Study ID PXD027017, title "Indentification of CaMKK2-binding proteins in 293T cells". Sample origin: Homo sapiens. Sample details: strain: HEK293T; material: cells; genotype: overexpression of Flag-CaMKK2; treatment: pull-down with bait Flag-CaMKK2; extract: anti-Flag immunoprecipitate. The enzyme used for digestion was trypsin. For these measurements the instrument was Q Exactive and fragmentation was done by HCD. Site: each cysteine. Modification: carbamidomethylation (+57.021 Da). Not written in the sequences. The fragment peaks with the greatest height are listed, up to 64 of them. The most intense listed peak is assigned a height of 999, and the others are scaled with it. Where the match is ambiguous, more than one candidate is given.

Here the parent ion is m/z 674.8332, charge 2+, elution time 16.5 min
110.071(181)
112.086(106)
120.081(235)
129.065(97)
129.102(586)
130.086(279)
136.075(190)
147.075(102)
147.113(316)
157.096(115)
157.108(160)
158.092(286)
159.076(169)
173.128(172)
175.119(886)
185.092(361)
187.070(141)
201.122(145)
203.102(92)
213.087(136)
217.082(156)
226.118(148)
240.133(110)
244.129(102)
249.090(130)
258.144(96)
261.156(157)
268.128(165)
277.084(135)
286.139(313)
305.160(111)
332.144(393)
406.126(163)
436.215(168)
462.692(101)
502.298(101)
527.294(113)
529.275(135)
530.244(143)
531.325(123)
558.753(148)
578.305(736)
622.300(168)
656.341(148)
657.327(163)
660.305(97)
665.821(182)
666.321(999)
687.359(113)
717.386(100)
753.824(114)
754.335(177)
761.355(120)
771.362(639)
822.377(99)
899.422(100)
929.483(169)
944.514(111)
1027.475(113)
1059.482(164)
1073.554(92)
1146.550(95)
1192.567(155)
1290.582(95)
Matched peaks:
* 175.119 = y(1) +R
* 578.305 = y(4) +QQF
* 822.377 = y(6) +ED
* 1192.567 = y(9) +LQE
* 527.294 = b(4)
* 656.341 = b(5) +E
* 771.362 = b(6) +D
* 899.422 = b(7) +Q
* 1027.475 = b(8) +Q
* 157.108 = y(1)-18
* 158.092 = y(1)-17
* 305.160 = y(2)-17
* 754.335 = b(6)-17
* 665.821 = parent-18^2
* 666.321 = parent-17^2
* 112.086 = imm(R-17)
* 120.081 = imm(F)
Top candidate: RLQEEDQQFR [very strong]
Modifications: none; Calculated mass: 1347.6531 Da; Mass error: -0.9 ppm; Matched intensity: 41%; Bonds covered: 7 of 9; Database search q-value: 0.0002; From protein: Growth factor receptor-bound protein 10 (GRB10, Q13322); Position in protein: 122-131; Organism: Homo sapiens; Order not shown by the fragments: L2-E4